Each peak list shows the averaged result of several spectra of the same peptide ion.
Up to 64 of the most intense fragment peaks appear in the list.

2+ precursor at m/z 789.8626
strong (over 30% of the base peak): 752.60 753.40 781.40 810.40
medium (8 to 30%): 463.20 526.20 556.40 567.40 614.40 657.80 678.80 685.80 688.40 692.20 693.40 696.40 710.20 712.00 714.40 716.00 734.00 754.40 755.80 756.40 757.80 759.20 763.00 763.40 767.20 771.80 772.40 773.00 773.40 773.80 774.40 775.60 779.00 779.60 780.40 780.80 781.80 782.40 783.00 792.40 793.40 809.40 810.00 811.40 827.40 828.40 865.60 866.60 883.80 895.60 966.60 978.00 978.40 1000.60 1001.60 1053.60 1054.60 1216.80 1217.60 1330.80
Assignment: M(ox)TNYSTLPVM(ox)DFK
Confidence in the match: 50%
Lower-ranked matches: M(ox)TNYSTIPVM(ox)DFK (confidence 50%)
Peak annotations (top candidate): b4 526.20; y4 556.40; b6-H2O 696.40; b6 714.40; y6 752.60; y6 M+1 753.40; prec-H2O++ 780.80; b7-H2O 809.40; b7-NH3 810.40; b7-NH3 M+1 811.40; b7 827.40; y7 865.60; y7 M+1 866.60; y8 966.60; y9 1053.60; y9 M+1 1054.60; y10 1216.80; y11 1330.80

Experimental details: This one is from Danio rerio. These are CID spectra. Fragment m/z values are accurate only to about 0.5.